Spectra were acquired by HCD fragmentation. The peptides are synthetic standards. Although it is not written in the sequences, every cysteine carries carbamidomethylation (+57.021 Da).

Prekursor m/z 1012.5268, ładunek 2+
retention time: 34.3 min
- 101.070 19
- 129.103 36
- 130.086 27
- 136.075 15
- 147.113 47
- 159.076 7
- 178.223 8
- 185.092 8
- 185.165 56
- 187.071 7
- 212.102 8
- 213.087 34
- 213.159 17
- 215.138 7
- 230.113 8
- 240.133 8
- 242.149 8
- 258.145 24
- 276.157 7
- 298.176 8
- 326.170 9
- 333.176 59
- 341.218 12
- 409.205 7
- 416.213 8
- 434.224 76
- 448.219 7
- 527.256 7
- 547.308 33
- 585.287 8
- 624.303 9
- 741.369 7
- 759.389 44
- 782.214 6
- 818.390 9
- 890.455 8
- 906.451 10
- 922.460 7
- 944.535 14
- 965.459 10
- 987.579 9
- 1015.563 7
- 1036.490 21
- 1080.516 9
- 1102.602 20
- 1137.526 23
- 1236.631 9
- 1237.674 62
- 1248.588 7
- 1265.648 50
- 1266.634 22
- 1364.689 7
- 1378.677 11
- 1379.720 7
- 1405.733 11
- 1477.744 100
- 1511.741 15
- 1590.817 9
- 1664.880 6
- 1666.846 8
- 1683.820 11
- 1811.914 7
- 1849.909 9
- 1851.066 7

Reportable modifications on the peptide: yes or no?
No.

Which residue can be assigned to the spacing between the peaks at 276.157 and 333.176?
The gap amounts to 57.019; the matching residue is glycine (G) at residue mass 57.021.

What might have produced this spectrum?
VIQTAFQRASYPDITGEK - 99%

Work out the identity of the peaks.
- 101.070: imm(Q)
- 129.103: y1-18
- 130.086: y1-17
- 136.075: imm(Y)
- 147.113: y1
- 159.076: int AS
- 185.092: int PD-28
- 185.165: a2
- 187.071: int GE
- 212.102: int QT-18
- 213.087: int PD
- 213.159: b2
- 215.138: int IT
- 230.113: int QT
- 242.149: int IQ
- 258.145: y2-18
- 276.157: y2
- 326.170: int PDI
- 333.176: y3
- 341.218: b3
- 416.213: y4-18
- 434.224: y4
- 448.219: int QTAF
- 547.308: y5
- 741.369: y7-18
- 759.389: y7
- 906.451: y16^2+
- 922.460: y8
- 944.535: b8
- 987.579: a9
- 1015.563: b9
- 1080.516: y10
- 1102.602: b10
- 1236.631: y11
- 1237.674: a11
- 1265.648: b11
- 1364.689: y12
- 1477.744: b13
- 1511.741: y13
- 1590.817: b14
- 1683.820: y15
- 1811.914: y16

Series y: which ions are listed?
y1, y2, y3, y4, y5, y7, y8, y10, y11, y12, y13, y15 and y16.

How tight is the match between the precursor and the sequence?
We calculate m/z 1012.5260, so the error is +0.8 ppm.

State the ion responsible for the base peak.
m/z: 1477.744 | Ion: b13 | Description: the first 13 residues (VIQTAFQRASYPD), charge 1+